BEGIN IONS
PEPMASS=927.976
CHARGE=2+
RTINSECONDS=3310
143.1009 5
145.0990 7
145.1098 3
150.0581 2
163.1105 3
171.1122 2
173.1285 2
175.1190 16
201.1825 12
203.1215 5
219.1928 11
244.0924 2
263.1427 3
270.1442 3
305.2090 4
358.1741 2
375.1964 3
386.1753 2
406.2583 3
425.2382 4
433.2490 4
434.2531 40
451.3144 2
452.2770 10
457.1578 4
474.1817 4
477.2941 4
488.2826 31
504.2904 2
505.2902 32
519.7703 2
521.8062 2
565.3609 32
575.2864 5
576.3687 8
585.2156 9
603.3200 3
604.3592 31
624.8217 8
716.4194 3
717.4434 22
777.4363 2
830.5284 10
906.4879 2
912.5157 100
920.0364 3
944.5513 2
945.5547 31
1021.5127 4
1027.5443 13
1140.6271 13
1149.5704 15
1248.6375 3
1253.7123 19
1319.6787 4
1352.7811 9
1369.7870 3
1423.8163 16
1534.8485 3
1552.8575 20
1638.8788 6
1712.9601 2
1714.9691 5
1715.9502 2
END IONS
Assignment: (+304.21)-FIPDEDQVAVSSLM 90%
Mods: an iTRAQ 8-plex tag on the N-terminus | Bonds covered: 10 of 13 | Organism: Penaeus vannamei | Precursor neutral mass: 1853.937 Da | Specificity: one end was not made by the enzyme | Stretches of unproven order: P3-D4, V10-S12
Fragment assignments: b2+ = 565.3609, b7+ = 1149.5704, b1+ = 452.2770, b9+ = 1319.6787, b6+ = 1021.5127, b8+ = 1248.6375, y2+ = 263.1427, b4+ = 777.4363, b5+ = 906.4879, y1+ = 150.0581

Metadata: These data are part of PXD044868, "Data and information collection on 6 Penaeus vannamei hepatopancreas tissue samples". Species sampled: Penaeus vannamei. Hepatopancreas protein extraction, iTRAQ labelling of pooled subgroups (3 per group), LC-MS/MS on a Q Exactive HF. The peptides result from digestion with trypsin. Instrument of acquisition: Q Exactive HF.